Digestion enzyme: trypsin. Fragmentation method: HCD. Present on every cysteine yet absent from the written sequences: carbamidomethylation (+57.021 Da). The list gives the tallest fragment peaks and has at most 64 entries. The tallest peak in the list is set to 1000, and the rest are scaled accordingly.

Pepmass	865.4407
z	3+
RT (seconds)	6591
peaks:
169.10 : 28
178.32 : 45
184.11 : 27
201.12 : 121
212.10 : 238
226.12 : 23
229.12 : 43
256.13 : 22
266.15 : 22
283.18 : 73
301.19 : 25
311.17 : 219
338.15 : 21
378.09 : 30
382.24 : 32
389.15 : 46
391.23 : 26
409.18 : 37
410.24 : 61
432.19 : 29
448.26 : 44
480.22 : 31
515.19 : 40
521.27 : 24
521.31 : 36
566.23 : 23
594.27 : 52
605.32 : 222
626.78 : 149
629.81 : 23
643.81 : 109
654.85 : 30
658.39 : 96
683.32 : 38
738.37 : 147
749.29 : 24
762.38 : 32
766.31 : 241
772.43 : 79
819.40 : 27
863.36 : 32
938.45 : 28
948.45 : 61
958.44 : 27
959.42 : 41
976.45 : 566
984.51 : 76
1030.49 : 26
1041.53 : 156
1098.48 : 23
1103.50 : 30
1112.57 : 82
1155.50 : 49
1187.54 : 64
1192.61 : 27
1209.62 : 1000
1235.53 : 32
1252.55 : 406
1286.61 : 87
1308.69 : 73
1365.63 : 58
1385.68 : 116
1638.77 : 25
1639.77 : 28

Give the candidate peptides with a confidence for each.
AEHAANGDPLPNVVPAGPDNPLGPFK
Estimated confidence: 99%

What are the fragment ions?
internal PA (169.10) | internal PN-28 (184.11) | internal PN (212.10) | internal PAG (226.12) | internal PNV (311.17) | b3 (338.15) | y3 (391.23) | b4 (409.18) | internal PNVV (410.24) | b9^2 (432.19) | y4 (448.26) | b5 (480.22) | y10^2 (521.27) | internal PLPNV (521.31) | y12^2 (605.32) | b13^2 (643.81) | y13^2 (654.85) | y6 (658.39) | b8-17 (749.29) | b8 (766.31) | y7 (772.43) | b9 (863.36) | a10 (948.45) | b10-18 (958.44) | b10-17 (959.42) | b10 (976.45) | y9 (984.51) | y10 (1041.53) | y11 (1112.57) | b12 (1187.54) | y12-17 (1192.61) | y12 (1209.62) | b13 (1286.61) | y13 (1308.69) | b14 (1385.68)

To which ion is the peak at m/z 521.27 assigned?
At m/z 521.27 the ion is y10^2, which denotes the last 10 residues (GPDNPLGPFK), charge 2+.

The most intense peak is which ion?
At m/z 1209.62: y12, corresponding to the last 12 residues (PAGPDNPLGPFK), charge 1+.

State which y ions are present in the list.
y3, y4, y6, y7, y9, y10, y11, y12 and y13.

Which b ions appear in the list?
b3, b4, b5, b8, b9, b10, b12, b13 and b14.